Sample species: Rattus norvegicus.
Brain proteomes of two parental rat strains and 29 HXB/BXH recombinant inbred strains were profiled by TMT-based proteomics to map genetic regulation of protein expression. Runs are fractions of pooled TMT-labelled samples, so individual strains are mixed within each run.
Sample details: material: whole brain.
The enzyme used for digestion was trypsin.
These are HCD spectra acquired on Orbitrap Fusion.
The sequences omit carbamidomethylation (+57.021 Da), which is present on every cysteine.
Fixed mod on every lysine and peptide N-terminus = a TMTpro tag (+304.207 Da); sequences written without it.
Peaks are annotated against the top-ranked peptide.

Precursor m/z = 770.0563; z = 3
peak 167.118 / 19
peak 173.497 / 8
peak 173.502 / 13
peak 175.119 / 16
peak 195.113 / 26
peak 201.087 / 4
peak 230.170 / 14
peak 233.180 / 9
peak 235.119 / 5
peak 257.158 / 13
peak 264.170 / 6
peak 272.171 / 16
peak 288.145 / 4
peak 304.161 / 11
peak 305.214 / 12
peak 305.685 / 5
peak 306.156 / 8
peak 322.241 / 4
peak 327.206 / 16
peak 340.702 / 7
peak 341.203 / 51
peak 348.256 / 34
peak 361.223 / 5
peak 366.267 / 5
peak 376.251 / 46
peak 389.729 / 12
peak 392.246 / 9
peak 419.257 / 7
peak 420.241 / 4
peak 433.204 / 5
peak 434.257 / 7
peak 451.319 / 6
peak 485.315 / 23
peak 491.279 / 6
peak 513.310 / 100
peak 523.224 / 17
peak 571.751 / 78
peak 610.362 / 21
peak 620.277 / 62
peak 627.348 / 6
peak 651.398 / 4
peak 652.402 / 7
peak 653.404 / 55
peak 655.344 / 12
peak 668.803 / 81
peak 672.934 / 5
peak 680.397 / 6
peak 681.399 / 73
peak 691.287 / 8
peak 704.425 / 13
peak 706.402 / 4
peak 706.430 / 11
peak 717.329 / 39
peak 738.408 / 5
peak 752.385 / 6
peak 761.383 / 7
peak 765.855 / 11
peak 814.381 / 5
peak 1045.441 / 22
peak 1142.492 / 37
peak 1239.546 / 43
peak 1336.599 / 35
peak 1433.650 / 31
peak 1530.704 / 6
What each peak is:
- 167.118: internal-PP-CO
- 175.119: y1+
- 195.113: internal-PP
- 235.119: internal-HP
- 257.158: b2++
- 304.161: y2+
- 305.214: whole tag
- 305.685: b3++
- 306.156: internal-HPA
- 341.203: b4++
- 348.256: a1+
- 376.251: b1+
- 389.729: b5++
- 433.204: y3+
- 485.315: a2+
- 513.310: b2+
- 523.224: y8++
- 571.751: y9++
- 610.362: b3+
- 620.277: y10++
- 653.404: a4+
- 668.803: y11++
- 681.399: b4+
- 691.287: y5+
- 717.329: y12++
- 765.855: y13++
- 814.381: y14++
- 1045.441: y8+
- 1142.492: y9+
- 1239.546: y10+
- 1336.599: y11+
- 1433.650: y12+
- 1530.704: y13+
Top candidate: AHPAPPPPPPPQEEEEER
Conf.: confident, 99%
Mods: only the fixed ones; Theoretical neutral mass: 2307.1456 Da; Precursor mass error: +0.6 ppm; Organism: Rattus norvegicus; Measured neutral mass: 2307.147 Da; Order taken from the database: P11-E13